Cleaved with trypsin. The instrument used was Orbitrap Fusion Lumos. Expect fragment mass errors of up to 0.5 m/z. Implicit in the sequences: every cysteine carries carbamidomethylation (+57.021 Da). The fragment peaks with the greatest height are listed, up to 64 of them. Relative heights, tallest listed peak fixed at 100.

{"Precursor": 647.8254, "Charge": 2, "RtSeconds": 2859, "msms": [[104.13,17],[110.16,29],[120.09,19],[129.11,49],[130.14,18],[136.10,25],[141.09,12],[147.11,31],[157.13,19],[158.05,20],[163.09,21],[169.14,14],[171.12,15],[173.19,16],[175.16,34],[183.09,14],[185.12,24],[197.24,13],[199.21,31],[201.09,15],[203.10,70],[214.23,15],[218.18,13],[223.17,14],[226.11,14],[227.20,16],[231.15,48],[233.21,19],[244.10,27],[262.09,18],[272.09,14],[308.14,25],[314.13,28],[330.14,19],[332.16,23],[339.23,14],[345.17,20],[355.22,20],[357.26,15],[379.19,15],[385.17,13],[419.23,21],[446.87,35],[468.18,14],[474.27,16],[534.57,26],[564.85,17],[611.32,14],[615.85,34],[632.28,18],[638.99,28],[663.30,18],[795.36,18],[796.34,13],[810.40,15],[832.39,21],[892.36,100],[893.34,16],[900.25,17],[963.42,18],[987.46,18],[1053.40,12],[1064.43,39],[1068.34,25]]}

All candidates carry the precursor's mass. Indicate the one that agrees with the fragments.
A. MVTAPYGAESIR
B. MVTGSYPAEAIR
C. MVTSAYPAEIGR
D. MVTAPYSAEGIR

Answer: D
Ion types: b and y; matched: 10 for A, 6 for B, 8 for C and 12 for D.

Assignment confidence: secure
Fragment assignments: 136.10 [immonium Y], 157.13 [y_1-H2O], 158.05 [y_1-NH3], 175.16 [y_1], 203.10 [a_2], 231.15 [b_2], 314.13 [b_3-H2O], 332.16 [b_3], 345.17 [y_3], 385.17 [b_4-H2O], 446.87 [y_8²⁺], 474.27 [y_4], 632.28 [y_6], 638.99 [prec-H2O²⁺], 663.30 [b_6], 795.36 [y_7], 892.36 [y_8], 893.34 [y_8 M+1], 963.42 [y_9], 1064.43 [y_10]